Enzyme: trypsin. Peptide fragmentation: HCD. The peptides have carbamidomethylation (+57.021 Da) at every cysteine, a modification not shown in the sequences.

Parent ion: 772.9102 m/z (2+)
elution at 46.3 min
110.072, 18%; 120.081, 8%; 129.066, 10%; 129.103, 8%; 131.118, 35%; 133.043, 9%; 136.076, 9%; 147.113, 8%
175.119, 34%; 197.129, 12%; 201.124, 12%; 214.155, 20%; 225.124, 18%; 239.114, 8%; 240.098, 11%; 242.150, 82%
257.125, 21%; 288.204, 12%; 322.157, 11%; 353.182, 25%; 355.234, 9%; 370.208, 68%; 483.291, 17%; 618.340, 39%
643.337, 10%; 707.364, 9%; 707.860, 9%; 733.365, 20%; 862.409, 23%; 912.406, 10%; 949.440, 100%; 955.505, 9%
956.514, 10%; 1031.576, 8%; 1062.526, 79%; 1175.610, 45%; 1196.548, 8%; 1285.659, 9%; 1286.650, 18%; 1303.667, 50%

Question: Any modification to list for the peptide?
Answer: Modifications to report: none.

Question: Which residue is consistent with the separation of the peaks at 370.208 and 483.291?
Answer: The separation is 113.083, consistent with leucine or isoleucine (L/I) at residue mass 113.084.

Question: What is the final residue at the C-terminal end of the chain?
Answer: Arginine, R.

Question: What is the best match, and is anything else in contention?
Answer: {"IQQLLSEDCAVLR": "high"}

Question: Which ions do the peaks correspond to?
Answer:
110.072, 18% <unknown>; 120.081, 8% <unknown>; 129.066, 10% <unknown>; 129.103, 8% <unknown>; 131.118, 35% <unknown>; 133.043, 9% <immonium C(cam)>; 136.076, 9% <unknown>; 147.113, 8% <unknown>
175.119, 34% <y1+>; 197.129, 12% <unknown>; 201.124, 12% <int(LS)>; 214.155, 20% <a2+>; 225.124, 18% <b2-NH3+>; 239.114, 8% <unknown>; 240.098, 11% <unknown>; 242.150, 82% <b2+>
257.125, 21% <int(QQ)>; 288.204, 12% <y2+>; 322.157, 11% <unknown>; 353.182, 25% <b3-NH3+>; 355.234, 9% <int(QLL)>; 370.208, 68% <b3+>; 483.291, 17% <b4+>; 618.340, 39% <y5+>
643.337, 10% <y11-H2O++>; 707.364, 9% <y12-H2O++>; 707.860, 9% <y12-NH3++>; 733.365, 20% <y6+>; 862.409, 23% <y7+>; 912.406, 10% <unknown>; 949.440, 100% <y8+>; 955.505, 9% <unknown>
956.514, 10% <unknown>; 1031.576, 8% <unknown>; 1062.526, 79% <y9+>; 1175.610, 45% <y10+>; 1196.548, 8% <unknown>; 1285.659, 9% <y11-H2O+>; 1286.650, 18% <y11-NH3+>; 1303.667, 50% <y11+>

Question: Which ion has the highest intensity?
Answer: The peak at m/z 949.440 is the ion y8+, which here means the last 8 residues (SEDCAVLR), charge 1+.

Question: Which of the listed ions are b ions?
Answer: b2, b3 and b4.

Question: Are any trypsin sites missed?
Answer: None present.

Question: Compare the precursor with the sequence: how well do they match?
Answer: That is an error of +2.0 ppm, since the calculated m/z is 772.9087.